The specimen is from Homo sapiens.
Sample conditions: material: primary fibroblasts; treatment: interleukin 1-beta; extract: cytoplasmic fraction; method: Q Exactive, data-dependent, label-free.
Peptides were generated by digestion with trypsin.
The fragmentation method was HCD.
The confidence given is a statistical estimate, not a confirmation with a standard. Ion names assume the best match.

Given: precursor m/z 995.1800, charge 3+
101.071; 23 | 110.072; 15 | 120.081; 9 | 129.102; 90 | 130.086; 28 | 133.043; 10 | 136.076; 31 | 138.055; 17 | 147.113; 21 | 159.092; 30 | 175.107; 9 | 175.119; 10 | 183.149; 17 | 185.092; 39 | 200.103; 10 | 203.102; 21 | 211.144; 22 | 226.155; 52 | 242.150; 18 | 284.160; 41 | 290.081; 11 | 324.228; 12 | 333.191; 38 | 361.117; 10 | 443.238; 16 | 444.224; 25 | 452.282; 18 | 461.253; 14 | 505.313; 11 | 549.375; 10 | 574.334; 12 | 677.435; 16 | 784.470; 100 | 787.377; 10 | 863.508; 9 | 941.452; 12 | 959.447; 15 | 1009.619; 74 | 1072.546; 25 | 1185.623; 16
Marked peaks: 147.11 y1 +K | 333.19 y2 +W | 461.25 y3 +Q | 574.33 y4 +I | 784.47 y6 +PL | 1009.62 y8 +PK | 505.31 y8^2+ | 203.10 b2 +TT | 787.38 b7 | 1072.55 b10 +TAL | 1185.62 b11 +L | 129.10 y1-H2O | 130.09 y1-NH3 | 443.24 y3-H2O | 444.22 y3-NH3 | 185.09 b2-H2O | 284.16 b3-H2O | 941.45 b9-H2O | 175.11 a2 | 183.15 PL-CO internal | 200.10 AQ internal | 211.14 PL internal | 226.16 PK internal | 242.15 LQ internal | 290.08 C[Carbamidomethyl]E internal | 324.23 PLI internal | 361.12 C[Carbamidomethyl]EA internal | 549.38 PKPLI internal | 677.44 PKPLIQ internal | 101.07 imm(Q) | 110.07 imm(H) | 133.04 imm(C(cam)) | 136.08 imm(Y) | 159.09 imm(W)
Plausible peptides:
1. TTVYQGHTALLQC[Carbamidomethyl]EAQGDPKPLIQWK selected as M+1 [90%]
Mods: carbamidomethylation on C13 | Monoisotopic mass: 2981.5069 Da | Backbone bonds with an ion: 10 of 25 | Source protein: Inactive tyrosine-protein kinase 7 (PTK7, Q13308) | Observed mass: 2982.518 Da (M+1 peak) | Order not shown by the fragments: V3-H7, T8-L10, Q12-D18, P19-K20, P21-L22